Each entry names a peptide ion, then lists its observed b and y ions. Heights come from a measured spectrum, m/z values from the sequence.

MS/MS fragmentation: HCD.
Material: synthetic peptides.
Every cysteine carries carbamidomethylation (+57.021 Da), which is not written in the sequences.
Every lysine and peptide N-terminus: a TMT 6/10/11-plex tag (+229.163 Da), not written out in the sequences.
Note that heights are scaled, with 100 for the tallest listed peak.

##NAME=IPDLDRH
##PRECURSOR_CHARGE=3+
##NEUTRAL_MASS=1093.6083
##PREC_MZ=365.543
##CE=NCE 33
(156.077,16) = y1
(156.593,5) = y2++
(214.106,2) = y3++
(270.648,13) = y4++
(312.178,16) = y2
(343.254,100) = b1
(376.688,4) = y6++
(427.205,41) = y3
(470.277,2) = b6++
(540.289,16) = y4
(555.334,49) = b3
(655.316,12) = y5
(668.418,1) = b4
(752.369,2) = y6
(783.445,2) = b5
//

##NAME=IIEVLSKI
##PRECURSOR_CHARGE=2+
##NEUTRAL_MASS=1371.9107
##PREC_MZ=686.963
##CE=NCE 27
(343.254,72) = b1
(456.338,35) = b2
(489.360,13) = y2
(576.392,39) = y3
(585.381,34) = b3
(621.415,100) = b7++
(684.449,28) = b4
(689.476,42) = y4
(788.544,25) = y5
(797.533,21) = b5
(884.565,6) = b6
(917.587,31) = y6
(1030.671,56) = y7
//

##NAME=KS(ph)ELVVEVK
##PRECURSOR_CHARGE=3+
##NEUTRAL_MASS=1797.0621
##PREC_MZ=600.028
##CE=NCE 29
(294.218,6) = b1++
(376.276,19) = y1
(377.717,27) = b2++
(442.238,32) = b3++
(475.344,20) = y2
(498.780,63) = b4++
(548.314,100) = b5++
(597.849,41) = b6++
(604.387,31) = y3
(662.370,19) = b7++
(703.455,49) = y4
(711.904,7) = b8++
(802.524,26) = y5
(915.608,12) = y6
(1044.650,8) = y7
//

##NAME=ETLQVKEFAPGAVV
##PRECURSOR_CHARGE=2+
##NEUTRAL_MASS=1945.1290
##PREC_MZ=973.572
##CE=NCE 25
(359.213,5) = b1
(442.266,49) = y5
(460.260,2) = b2
(513.303,8) = y6
(573.345,3) = b3
(643.890,9) = b7++
(701.403,5) = b4
(717.424,19) = b8++
(752.942,90) = b9++
(800.472,7) = b5
(801.469,5) = b10++
(829.980,9) = b11++
(865.498,60) = b12++
(915.032,100) = b13++
(1146.672,6) = y9
(1157.729,2) = b6
(1373.799,3) = y11
(1433.840,5) = b8
(1504.878,27) = b9
(1587.931,2) = y13
//

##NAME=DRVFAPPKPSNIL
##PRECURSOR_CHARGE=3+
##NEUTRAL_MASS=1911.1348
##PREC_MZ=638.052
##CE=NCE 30
(132.102,5) = y1
(245.186,7) = y2
(251.153,11) = b2++
(300.687,3) = b3++
(345.197,10) = b1
(359.229,1) = y3
(374.221,10) = b4++
(409.740,38) = b5++
(458.266,23) = b6++
(499.316,3) = y7++
(506.793,4) = b7++
(543.314,26) = y5
(547.842,49) = y8++
(600.367,63) = b3
(685.421,100) = b8++
(747.435,3) = b4
(777.464,7) = b10++
(784.480,11) = y12++
(818.472,15) = b5
(834.485,32) = b11++
(891.027,4) = b12++
(900.572,4) = y6
(997.624,10) = y7
(1094.677,12) = y8
//

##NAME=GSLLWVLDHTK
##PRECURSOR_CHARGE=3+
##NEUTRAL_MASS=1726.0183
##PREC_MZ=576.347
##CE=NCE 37
(307.695,22) = y3++
(365.208,10) = y4++
(374.224,5) = b2
(376.276,34) = y1
(421.750,9) = y5++
(471.285,4) = y6++
(477.323,62) = y2
(487.308,33) = b3
(564.324,4) = y7++
(600.392,100) = b4
(614.382,39) = y3
(625.858,4) = b9++
(676.382,2) = b10++
(729.409,32) = y4
(786.471,73) = b5
(842.493,26) = y5
(885.540,30) = b6
(941.562,7) = y6
(998.624,5) = b7
(1113.651,20) = b8
(1127.641,2) = y7
//

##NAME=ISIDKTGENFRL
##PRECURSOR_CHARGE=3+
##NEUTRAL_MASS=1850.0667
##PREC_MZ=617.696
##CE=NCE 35
(132.102,4) = y1
(288.203,4) = y2
(343.254,37) = b1
(430.286,15) = b2
(435.271,5) = y3
(508.331,26) = b5++
(543.370,7) = b3
(549.314,21) = y4
(558.855,20) = b6++
(587.366,17) = b7++
(597.346,100) = y8++
(651.887,48) = b8++
(654.859,7) = y9++
(658.397,61) = b4
(678.357,1) = y5
(708.909,49) = b9++
(711.401,7) = y10++
(735.378,8) = y6
(754.917,49) = y11++
(782.443,20) = b10++
(836.426,6) = y7
//